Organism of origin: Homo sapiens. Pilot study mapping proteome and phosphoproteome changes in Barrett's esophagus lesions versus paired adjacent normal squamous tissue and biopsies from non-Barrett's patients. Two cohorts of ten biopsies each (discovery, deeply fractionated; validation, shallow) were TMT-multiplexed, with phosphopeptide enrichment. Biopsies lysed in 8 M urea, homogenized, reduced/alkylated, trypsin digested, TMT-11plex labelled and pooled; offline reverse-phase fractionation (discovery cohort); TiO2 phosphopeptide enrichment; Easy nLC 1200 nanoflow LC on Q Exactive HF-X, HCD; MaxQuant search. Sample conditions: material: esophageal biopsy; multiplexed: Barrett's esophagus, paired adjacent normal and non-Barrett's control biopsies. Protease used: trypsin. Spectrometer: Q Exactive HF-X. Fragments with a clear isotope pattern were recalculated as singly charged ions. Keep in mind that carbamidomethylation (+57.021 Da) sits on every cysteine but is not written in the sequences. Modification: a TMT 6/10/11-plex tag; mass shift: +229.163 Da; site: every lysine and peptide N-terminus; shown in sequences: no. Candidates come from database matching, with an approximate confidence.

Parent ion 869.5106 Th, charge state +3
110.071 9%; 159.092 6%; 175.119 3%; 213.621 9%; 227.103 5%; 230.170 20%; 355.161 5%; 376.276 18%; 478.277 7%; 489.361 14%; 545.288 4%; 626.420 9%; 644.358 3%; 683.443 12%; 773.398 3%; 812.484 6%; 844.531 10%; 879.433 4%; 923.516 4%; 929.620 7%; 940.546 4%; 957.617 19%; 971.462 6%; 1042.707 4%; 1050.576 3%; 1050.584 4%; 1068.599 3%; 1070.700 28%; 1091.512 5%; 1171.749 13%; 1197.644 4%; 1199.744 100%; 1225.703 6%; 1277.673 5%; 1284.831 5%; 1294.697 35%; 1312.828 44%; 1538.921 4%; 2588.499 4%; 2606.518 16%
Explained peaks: 110.071 imm H, 227.103 int(PE), 230.170 cleaved tag, 355.161 int(PEQ), 376.276 y1+, 489.361 y2+, 626.420 y3+, 683.443 y4+, 812.484 y5+, 844.531 b3+, 923.516 y6-NH3+, 929.620 a4+, 940.546 y6+, 957.617 b4+, 1042.707 a5+, 1050.576 b14-H2O++, 1050.584 y7-H2O+, 1068.599 y7+, 1070.700 b5+, 1171.749 a6+, 1197.644 y8+, 1199.744 b6+, 1277.673 y9-NH3+, 1284.831 a7+, 1294.697 y9+, 1312.828 b7+, 1538.921 b9+, 2606.518 prec+
Best match: KEQLLELPEQQEGHLK
Confidence: 99%
Next best: nothing close
Chemical formula: C108[13C]12H199N26[15N]3O34 | Mass error: +2.0 ppm | Backbone bonds with an ion: 13 of 15 | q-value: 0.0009 | Protein: Involucrin (IVL, P07476) | Position in protein: 149-164